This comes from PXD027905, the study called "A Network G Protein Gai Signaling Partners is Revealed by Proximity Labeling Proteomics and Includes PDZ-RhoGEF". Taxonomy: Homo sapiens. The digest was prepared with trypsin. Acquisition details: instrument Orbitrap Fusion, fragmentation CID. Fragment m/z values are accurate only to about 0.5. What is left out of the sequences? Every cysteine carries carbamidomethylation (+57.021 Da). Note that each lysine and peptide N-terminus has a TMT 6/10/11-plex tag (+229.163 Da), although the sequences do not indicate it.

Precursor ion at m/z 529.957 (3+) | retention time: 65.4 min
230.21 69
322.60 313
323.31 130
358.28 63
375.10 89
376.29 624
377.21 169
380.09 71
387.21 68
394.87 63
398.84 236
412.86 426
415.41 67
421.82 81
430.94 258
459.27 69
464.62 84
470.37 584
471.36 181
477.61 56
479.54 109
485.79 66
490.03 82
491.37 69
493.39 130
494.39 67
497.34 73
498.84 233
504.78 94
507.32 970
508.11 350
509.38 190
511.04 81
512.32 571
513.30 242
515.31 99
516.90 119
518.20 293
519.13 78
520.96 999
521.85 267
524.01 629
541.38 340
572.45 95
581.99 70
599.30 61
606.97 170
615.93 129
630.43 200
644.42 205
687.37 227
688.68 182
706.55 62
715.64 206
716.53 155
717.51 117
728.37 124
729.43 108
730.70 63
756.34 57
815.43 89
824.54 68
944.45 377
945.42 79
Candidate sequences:
  QIQESEHMK (0.99)
Monoisotopic mass: 1586.8492 Da
Explained intensity: 34%
Backbone bonds with an ion: 7 of 8
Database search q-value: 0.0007
From protein: Myosin light chain kinase, smooth muscle (MYLK, Q15746)
Protein positions: 1277-1285
Order not shown by the fragments: I2-Q3
Interpreted peaks:
230.21 69 ?
322.60 313 ?
323.31 130 ?
358.28 63 ?
375.10 89 ?
376.29 624 y1
377.21 169 y1 isotope
380.09 71 ?
387.21 68 y4++
394.87 63 ?
398.84 236 ?
412.86 426 ?
415.41 67 ?
421.82 81 ?
430.94 258 y5++
459.27 69 ?
464.62 84 ?
470.37 584 ?
471.36 181 ?
477.61 56 ?
479.54 109 ?
485.79 66 ?
490.03 82 ?
491.37 69 ?
493.39 130 ?
494.39 67 ?
497.34 73 ?
498.84 233 ?
504.78 94 ?
507.32 970 y2
508.11 350 ?
509.38 190 ?
511.04 81 ?
512.32 571 ?
513.30 242 ?
515.31 99 ?
516.90 119 ?
518.20 293 ?
519.13 78 ?
520.96 999 ?
521.85 267 ?
524.01 629 prec-H2O+++
541.38 340 b7++
572.45 95 ?
581.99 70 ?
599.30 61 b3
606.97 170 b8++ or y8-H2O++
615.93 129 y8++
630.43 200 ?
644.42 205 y3
687.37 227 ?
688.68 182 ?
706.55 62 ?
715.64 206 ?
716.53 155 ?
717.51 117 ?
728.37 124 b4
729.43 108 ?
730.70 63 ?
756.34 57 ?
815.43 89 b5
824.54 68 ?
944.45 377 b6
945.42 79 b6 isotope